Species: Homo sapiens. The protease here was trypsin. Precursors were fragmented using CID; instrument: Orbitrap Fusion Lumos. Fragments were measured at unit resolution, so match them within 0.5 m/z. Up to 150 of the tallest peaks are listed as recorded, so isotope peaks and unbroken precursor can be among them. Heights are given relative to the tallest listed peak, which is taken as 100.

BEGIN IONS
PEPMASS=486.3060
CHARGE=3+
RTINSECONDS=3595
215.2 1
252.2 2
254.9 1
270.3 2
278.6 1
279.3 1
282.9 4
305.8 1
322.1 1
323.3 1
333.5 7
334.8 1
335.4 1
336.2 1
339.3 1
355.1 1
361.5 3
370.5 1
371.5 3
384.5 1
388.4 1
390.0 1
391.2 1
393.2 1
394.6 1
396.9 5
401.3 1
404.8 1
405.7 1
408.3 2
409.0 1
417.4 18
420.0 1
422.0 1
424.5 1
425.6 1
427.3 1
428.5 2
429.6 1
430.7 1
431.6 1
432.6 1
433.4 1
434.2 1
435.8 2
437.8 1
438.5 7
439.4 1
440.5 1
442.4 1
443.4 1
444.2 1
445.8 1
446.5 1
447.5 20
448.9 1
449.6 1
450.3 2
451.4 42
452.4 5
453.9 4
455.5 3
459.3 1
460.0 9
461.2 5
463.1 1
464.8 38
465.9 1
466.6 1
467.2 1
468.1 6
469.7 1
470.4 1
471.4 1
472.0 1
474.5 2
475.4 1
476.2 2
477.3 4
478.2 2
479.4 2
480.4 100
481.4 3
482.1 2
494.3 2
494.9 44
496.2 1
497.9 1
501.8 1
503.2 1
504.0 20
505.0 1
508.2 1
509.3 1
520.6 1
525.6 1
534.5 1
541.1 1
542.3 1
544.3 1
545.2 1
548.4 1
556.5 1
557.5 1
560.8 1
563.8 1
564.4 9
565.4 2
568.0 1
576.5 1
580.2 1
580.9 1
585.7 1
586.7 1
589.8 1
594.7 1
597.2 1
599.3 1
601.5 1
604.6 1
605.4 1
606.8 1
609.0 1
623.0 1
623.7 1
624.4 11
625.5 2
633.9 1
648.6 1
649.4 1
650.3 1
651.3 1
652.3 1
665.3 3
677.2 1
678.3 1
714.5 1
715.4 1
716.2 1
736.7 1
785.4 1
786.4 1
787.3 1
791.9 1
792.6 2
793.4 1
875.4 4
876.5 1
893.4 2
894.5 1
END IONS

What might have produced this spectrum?
(tmtpro)-GYVPATIK(tmtpro) (very likely, 90%)

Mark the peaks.
282.9: y2++, 333.5: y3++, 361.5: b4++, 396.9: b5++, 408.3: y5-H2O++, 417.4: y5++, 438.5: b6-H2O++, 447.5: b6++, 451.4: y1, 452.4: y1 isotope, 480.4: parent-H2O+++, 494.9: b7-H2O++, 504.0: b7++, 564.4: y2, 565.4: y2 isotope, 624.4: b3, 625.5: b3 isotope, 665.3: y3, 875.4: b6-H2O, 876.5: b6-H2O isotope, 893.4: b6, 894.5: b6 isotope

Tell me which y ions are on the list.
y1, y2, y3 and y5.

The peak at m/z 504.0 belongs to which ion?
The signal at m/z 504.0 is annotated b7++: the first 7 residues (GYVPATI), charge 2+.

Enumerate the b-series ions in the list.
b3, b4, b5, b6 and b7.